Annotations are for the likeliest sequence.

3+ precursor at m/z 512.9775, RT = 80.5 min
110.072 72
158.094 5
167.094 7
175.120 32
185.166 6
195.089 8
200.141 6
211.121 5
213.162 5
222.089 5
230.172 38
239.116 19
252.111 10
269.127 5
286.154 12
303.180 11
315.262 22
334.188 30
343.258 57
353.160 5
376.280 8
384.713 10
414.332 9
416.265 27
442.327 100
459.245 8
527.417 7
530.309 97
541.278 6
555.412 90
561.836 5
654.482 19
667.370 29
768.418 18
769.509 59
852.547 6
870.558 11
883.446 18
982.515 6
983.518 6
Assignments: 110.072 immonium H; 158.094 y1-NH3; 175.120 y1; 185.166 int. VL-CO; 211.121 int. TH-CO; 213.162 int. VL; 230.172 cleaved tag; 239.116 int. TH; 252.111 int. HN; 286.154 y2-NH3; 303.180 y2; 315.262 a1; 334.188 y5++; 343.258 b1; 353.160 int. THN; 384.713 y6++; 414.332 a2; 416.265 y3; 442.327 b2; 527.417 a3; 530.309 y4; 555.412 b3; 654.482 b4; 667.370 y5; 768.418 y6; 769.509 b5; 852.547 b6-H2O; 870.558 b6; 883.446 y7; 982.515 y8; 983.518 y8 iso1
Possible peptides:
* [+229.1629]-IVLVDTHNLQR (very strong, 99%)
Chemical formula: C65[13C]4H118N19[15N]O19
Theoretical neutral mass: 1535.8987 Da
Mass error: +7.8 ppm
Intensity explained: 94%
Backbone bonds with an ion: 10 of 10
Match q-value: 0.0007
Protein's organism: Desulfitobacterium hafniense
Measured neutral mass: 1535.911 Da
Order taken from the database: none

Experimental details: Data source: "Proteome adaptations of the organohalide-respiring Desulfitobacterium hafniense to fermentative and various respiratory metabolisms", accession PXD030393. Organism: Desulfitobacterium hafniense DCB-2. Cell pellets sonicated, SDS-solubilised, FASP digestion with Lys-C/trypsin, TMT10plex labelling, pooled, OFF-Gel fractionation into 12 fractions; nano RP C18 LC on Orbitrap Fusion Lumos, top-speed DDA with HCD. The sample: strain: DCB-2; material: cells; extract: OFF-Gel peptide fraction; fraction: 10. Protease used: trypsin. Acquisition details: instrument Orbitrap Fusion Lumos, fragmentation HCD.